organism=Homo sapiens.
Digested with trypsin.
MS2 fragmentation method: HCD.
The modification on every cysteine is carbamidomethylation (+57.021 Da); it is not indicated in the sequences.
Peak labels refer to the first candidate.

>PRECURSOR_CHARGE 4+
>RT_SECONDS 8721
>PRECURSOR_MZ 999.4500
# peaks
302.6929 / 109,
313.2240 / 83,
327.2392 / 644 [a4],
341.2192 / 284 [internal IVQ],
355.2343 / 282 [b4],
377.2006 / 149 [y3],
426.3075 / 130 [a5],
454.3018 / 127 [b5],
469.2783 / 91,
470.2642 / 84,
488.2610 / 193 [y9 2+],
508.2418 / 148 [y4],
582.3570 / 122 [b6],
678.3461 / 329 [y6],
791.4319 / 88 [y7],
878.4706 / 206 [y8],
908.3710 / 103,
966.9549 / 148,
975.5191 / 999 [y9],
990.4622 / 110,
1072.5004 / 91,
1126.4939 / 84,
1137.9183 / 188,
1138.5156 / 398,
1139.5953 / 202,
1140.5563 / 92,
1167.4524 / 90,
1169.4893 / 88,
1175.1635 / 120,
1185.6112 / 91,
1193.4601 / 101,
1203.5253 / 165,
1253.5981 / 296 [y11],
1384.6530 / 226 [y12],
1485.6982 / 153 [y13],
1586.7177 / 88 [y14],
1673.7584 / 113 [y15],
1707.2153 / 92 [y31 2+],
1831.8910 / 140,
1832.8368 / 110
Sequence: LAGIVQPN[+0.9840]DGQCHVGSDNHYSASTTMDYPSLGLMTEK
Confidence in the match: 35%
Other candidates: LAGIVQPNDGQCHVGSDN[+0.9840]HYSASTTMDYPSLGLMTEK (30%); LAGIVQPNDGQ[+0.9840]CHVGSDNHYSASTTMDYPSLGLMTEK (20%)
Protein match: Integrin beta-3 (ITGB3, P05106)
Protein's organism: Homo sapiens